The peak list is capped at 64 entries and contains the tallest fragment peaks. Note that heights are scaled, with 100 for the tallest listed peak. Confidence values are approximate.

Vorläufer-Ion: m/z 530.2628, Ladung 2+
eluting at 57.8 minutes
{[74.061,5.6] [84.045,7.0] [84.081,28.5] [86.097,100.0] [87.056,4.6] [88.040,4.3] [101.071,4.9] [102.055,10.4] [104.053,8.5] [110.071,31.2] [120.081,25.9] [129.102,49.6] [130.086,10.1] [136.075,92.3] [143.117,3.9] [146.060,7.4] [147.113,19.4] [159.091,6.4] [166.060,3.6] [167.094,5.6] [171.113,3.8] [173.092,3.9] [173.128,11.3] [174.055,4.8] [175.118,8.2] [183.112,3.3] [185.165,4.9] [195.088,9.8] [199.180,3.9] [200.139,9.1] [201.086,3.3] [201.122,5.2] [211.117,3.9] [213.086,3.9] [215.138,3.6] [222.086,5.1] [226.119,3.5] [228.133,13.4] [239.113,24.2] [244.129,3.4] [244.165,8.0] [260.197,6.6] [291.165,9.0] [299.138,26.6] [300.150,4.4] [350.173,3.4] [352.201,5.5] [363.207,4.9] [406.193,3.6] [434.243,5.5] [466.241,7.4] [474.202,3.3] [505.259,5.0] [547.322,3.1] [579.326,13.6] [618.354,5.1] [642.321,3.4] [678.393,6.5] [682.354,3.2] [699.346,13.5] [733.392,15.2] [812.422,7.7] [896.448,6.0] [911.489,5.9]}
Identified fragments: 147.113 (y1), 260.197 (y2), 363.207 (y3), 434.243 (y4), 547.322 (y5), 733.392 (y7), 896.448 (y8), 129.102 (y1-H2O), 130.086 (y1-NH3), 299.138 (a2), 84.081 (imm K-NH3), 86.097 (imm L/I), 88.040 (imm D), 136.075 (imm Y)
Matches: {"YYDAIACLK": "confident"}
Molecular formula: C49H74N10O14S
Calculated monoisotopic mass: 1058.5107 Da
Precursor mass error: +0.4 ppm
Intensity explained: 50%
Bonds covered: 7 of 8
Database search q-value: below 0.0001
Species: Homo sapiens
Residues the ladder does not order: D3-A4

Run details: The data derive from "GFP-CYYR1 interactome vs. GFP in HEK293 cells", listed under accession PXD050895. The sample was taken from Homo sapiens. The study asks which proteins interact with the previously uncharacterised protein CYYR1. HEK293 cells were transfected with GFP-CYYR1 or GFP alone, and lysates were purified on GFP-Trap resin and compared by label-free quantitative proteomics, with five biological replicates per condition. Sample details: strain: HEK293; material: cell lysate; extract: GFP-Trap affinity pull-down. Enzyme used for proteolysis: trypsin. Acquisition: HCD on Q Exactive HF-X.